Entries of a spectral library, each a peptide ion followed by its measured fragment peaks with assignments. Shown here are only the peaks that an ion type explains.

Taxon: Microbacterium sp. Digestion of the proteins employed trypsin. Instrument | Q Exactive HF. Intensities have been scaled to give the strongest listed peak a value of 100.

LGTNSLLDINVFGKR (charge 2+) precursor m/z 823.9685
175.12: 17 [y_1]
360.23: 15 [y_3]
507.31: 11 [y_4]
720.42: 14 [y_6]
833.50: 40 [y_7]
948.52: 81 [y_8]
1061.61: 100 [y_9]
1174.70: 31 [y_10]
1261.72: 31 [y_11]
Reliability: 99%

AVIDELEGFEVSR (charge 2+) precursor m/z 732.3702
143.12: 97 [a_2]
171.11: 83 [b_2]
201.12: 78 [internal-ID-CO]
229.12: 18 [internal-ID]
245.08: 14 [internal-DE]
358.16: 36 [internal-IDE]
361.22: 9 [y_3]
399.22: 9 [b_4]
490.26: 15 [y_4]
637.33: 12 [y_5]
694.35: 81 [y_6]
805.39: 10 [y_7-H2O]
823.40: 84 [y_7]
936.48: 51 [y_8]
1065.52: 56 [y_9]
1180.55: 100 [y_10]
1293.64: 54 [y_11]
Reliability: 99%

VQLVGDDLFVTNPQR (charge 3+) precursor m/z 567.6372
120.08: 100 [imm(F)]
175.12: 11 [y_1]
228.13: 26 [b_2]
341.22: 14 [b_3]
400.23: 33 [y_3]
514.27: 24 [y_4]
615.32: 84 [y_5]
714.39: 43 [y_6]
861.46: 14 [y_7]
Reliability: 99%